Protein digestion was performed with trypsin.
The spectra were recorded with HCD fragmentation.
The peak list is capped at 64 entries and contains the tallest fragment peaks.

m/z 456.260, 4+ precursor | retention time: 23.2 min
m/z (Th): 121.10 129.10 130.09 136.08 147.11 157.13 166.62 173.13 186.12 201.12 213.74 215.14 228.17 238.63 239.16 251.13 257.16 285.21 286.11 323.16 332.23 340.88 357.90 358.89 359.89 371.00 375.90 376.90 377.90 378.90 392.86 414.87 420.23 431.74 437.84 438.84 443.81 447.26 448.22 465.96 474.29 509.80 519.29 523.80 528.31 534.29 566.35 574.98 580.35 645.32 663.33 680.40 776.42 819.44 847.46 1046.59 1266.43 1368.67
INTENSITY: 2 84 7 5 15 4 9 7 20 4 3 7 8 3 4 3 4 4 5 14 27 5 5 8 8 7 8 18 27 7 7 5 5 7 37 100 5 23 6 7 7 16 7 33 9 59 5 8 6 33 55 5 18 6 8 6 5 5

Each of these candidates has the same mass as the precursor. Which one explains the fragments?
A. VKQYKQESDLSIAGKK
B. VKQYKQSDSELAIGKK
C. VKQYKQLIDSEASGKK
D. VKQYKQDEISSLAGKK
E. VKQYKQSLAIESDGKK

E, sequence VKQYKQSLAIESDGKK. Matches among the b and y ions: 6 for A, 7 for B, 6 for C, 6 for D and 15 for E.

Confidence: 0.90
Peaks accounted for: y1 (147.11), y3 (332.23), y3++ (166.62), y4 (447.26), y5 (534.29), y6 (663.33), y7 (776.42), y8 (847.46), y15+++ (574.98), b2 (228.17), b4 (519.29), b7++ (431.74), b9 (1046.59), b9++ (523.80), b10++ (580.35), y1-H2O (129.10), y1-NH3 (130.09), y6-H2O (645.32), y6-H2O++ (323.16), internal-SL-CO (173.13), internal-GK (186.12), internal-SL (201.12), internal-KQ (257.16), internal-KQY (420.23), immonium Y (136.08)